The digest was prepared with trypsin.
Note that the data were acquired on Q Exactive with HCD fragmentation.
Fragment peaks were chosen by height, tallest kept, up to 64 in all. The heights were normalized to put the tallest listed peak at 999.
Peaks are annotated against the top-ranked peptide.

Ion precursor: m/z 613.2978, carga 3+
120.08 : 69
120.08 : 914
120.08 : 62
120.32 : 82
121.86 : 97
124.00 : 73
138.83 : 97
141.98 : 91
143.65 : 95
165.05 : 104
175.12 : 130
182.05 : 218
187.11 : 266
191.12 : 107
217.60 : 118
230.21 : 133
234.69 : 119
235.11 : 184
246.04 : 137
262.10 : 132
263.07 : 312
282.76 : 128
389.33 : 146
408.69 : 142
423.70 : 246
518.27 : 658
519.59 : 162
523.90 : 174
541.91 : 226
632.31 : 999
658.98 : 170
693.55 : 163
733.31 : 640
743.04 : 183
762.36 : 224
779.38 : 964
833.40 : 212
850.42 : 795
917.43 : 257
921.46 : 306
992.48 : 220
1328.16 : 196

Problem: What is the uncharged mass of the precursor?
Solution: Evaluating 3 × (m/z − 1.00728) gives 1836.872 Da.

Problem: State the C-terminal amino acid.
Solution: Arginine, i.e. R.

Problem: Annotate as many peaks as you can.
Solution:
m/z 632.31: y6
m/z 779.38: y7
m/z 120.08: Imm-F
m/z 850.42: y8
m/z 518.27: y5
m/z 733.31: b6
m/z 263.07: b2
m/z 921.46: y9
m/z 917.43: b8
m/z 762.36: y7-17
m/z 992.48: y10
m/z 833.40: y8-17
m/z 175.12: y1

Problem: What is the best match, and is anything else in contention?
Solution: DM[Oxidation]LEDLLAAAFNGASQR [99%]

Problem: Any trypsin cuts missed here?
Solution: The peptide contains none.

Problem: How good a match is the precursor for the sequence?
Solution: The computed m/z is 613.2965; the error is therefore +2.2 ppm.